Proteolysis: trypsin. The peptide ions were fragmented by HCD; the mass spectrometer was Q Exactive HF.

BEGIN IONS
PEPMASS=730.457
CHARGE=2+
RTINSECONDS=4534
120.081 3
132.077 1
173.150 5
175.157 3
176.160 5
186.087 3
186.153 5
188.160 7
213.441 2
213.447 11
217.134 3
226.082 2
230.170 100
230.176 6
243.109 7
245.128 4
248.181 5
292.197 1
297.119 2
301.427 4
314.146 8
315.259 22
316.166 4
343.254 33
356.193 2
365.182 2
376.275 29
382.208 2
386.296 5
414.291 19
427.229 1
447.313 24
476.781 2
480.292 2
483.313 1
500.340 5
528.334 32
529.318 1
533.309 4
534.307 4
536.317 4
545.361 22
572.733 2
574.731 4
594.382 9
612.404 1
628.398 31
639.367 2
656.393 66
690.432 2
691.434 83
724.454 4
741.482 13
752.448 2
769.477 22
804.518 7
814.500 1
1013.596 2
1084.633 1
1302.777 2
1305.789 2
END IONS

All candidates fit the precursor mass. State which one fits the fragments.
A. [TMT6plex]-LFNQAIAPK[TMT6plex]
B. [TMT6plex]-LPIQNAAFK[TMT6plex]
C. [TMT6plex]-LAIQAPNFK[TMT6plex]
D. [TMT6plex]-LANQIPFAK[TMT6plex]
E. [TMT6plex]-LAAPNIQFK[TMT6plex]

D fits best. Number of matched b and y ions: 3 for A, 4 for B, 4 for C, 12 for D and 4 for E.

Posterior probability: 99%
Explained peaks:
  376.275 y1
  447.313 y2
  594.382 y3
  691.434 y4
  804.518 y5
  343.254 b1
  414.291 b2
  528.334 b3
  656.393 b4
  769.477 b5
  1013.596 b7
  1084.633 b8
  639.367 b4-NH3
  752.448 b5-NH3
  315.259 a1
  386.296 a2
  500.340 a3
  628.398 a4
  741.482 a5
  186.087 int(AN)
  217.134 int(PF-CO)
  243.109 int(NQ)
  245.128 int(PF)
  314.146 int(ANQ)
  316.166 int(PFA)
  356.193 int(NQI)
  427.229 int(ANQI)
  120.081 immonium F
  230.170 tag ion